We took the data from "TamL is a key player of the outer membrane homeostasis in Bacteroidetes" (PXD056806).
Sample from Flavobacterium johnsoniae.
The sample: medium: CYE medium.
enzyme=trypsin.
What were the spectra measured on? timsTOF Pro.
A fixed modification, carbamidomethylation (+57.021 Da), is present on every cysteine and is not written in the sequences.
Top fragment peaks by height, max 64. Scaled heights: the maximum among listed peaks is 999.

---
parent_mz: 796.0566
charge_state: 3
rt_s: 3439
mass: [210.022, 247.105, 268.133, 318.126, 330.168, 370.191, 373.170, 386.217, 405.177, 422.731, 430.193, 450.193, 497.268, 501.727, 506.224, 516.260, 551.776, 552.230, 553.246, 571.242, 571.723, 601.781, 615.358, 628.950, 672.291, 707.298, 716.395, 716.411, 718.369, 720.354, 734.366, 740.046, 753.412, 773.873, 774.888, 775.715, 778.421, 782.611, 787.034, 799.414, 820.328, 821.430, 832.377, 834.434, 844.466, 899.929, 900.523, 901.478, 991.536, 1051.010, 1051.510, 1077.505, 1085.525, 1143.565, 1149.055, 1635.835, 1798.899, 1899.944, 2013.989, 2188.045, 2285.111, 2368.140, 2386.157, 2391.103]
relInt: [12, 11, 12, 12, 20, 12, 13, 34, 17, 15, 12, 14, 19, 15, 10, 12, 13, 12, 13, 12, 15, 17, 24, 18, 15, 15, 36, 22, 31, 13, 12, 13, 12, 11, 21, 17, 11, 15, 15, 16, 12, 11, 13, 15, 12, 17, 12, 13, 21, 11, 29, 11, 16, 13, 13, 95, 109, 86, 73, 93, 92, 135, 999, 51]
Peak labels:
386.217 → y3
615.358 → y5
716.411 → y6
844.466 → y7
422.731 → y7^2
991.536 → y8
718.369 → y12^2
1635.835 → y14
1798.899 → y15
1899.944 → y16
2013.989 → y17
1051.010 → y18^2
2188.045 → y19
2285.111 → y20
373.170 → b4
551.776 → y9-H2O^2
1085.525 → y19-H2O^2
268.133 → b3-H2O
571.242 → b6-NH3
2386.157 → p
405.177 → EFQ internal
506.224 → EFQT internal
Hits:
  TPSSNTYSISIDEFQTTKPNR	very high
Formula: C102H160N28O38
Monoisotopic mass: 2385.1448 Da
Precursor error: +1.3 ppm
Intensity explained: 70%
Cleavages seen: 13 of 20
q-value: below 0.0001
Protein: Kelch repeat-containing protein (Fjoh_1953, A5FII9)